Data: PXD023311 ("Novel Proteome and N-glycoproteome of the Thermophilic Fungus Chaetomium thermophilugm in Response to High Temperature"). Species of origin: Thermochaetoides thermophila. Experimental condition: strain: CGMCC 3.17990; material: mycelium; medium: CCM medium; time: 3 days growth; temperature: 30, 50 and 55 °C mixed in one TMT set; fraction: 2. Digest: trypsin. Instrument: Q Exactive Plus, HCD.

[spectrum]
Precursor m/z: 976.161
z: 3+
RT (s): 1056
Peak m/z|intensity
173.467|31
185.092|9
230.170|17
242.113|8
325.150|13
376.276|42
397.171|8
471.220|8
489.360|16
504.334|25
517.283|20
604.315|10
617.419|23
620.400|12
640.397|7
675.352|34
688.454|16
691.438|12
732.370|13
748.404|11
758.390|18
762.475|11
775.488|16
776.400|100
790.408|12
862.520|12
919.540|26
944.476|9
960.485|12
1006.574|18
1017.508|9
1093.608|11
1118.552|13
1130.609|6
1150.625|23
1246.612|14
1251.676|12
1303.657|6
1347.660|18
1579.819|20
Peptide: (tmt)-ATDSATPSGTQTPSGSTGSSGSSALQK(tmt), 99%
Modified residues: a TMT 6/10/11-plex tag on the N-terminus and a TMT 6/10/11-plex tag on K27; Theoretical neutral mass: 2925.4569 Da; Intensity explained: 79%; Bond coverage: 20 of 26; Protein match: BAH domain-containing protein (CTHT_0067170, G0SGQ3); Position in protein: 241-267; Species: Chaetomium thermophilum; Stretches of unproven order: A1-D3, P7-S8, P13-S16
Explained peaks:
| m/z | ion |
|---|---|
| 776.400 | b6 |
| 376.276 | y1 |
| 675.352 | b5 |
| 919.540 | y7 |
| 504.334 | y2 |
| 617.419 | y3 |
| 1150.625 | y10 |
| 1579.819 | y15 |
| 517.283 | b3 |
| 1347.660 | b12 |
| 1006.574 | y8 |
| 758.390 | b6-18 |
| 230.170 | whole tag |
| 775.488 | y5 |
| 688.454 | y4 |
| 1246.612 | b11 |
| 1118.552 | b10 |
| 790.408 | y15^2 |
| 862.520 | y6 |
| 1251.676 | y11 |
| 960.485 | b8 |
| 1093.608 | y9 |
| 748.404 | a6 |
| 604.315 | b4 |
| 185.092 | PS internal |
| 1017.508 | b9 |
| 242.113 | PSG internal |
| 471.220 | PSGTQ internal |